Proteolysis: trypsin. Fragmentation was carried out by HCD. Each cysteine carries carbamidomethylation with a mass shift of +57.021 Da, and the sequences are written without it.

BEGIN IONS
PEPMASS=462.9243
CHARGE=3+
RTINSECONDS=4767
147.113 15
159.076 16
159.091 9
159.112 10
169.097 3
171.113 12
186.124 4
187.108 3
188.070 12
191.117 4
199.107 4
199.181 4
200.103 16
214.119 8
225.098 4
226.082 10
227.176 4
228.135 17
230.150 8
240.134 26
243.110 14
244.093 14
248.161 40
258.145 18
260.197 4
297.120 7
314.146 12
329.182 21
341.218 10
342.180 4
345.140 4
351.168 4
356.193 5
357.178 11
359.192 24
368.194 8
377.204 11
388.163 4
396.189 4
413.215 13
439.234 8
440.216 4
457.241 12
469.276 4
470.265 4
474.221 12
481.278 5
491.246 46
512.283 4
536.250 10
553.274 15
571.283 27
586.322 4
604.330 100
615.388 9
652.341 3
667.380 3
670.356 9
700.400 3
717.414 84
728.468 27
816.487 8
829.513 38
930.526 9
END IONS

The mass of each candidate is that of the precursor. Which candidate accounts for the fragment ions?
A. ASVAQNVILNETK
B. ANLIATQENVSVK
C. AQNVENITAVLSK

Chosen: A (ASVAQNVILNETK).

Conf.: near certain, 99%
Labelled peaks: 147.113 y1+; 248.161 y2+; 377.204 y3+; 491.246 y4+; 604.330 y5+; 717.414 y6+; 816.487 y7+; 930.526 y8+; 159.076 b2+; 258.145 b3+; 329.182 b4+; 457.241 b5+; 571.283 b6+; 670.356 b7+; 359.192 y3-H2O+; 474.221 y4-NH3+; 586.322 y5-H2O+; 240.134 b3-H2O+; 439.234 b5-H2O+; 440.216 b5-NH3+; 553.274 b6-H2O+; 652.341 b7-H2O+; 230.150 a3+; 159.112 internal SV-CO; 169.097 internal SV-H2O; 171.113 internal VA; 186.124 internal NV-CO; 187.108 internal SV; 199.181 internal IL-CO; 200.103 internal AQ; 214.119 internal NV; 226.082 internal NE-H2O; 227.176 internal IL; 228.135 internal LN; 243.110 internal QN; 244.093 internal NE; 314.146 internal AQN; 341.218 internal ILN; 342.180 internal QNV; 345.140 internal NET; 357.178 internal LNE; 413.215 internal VAQN; 470.265 internal ILNE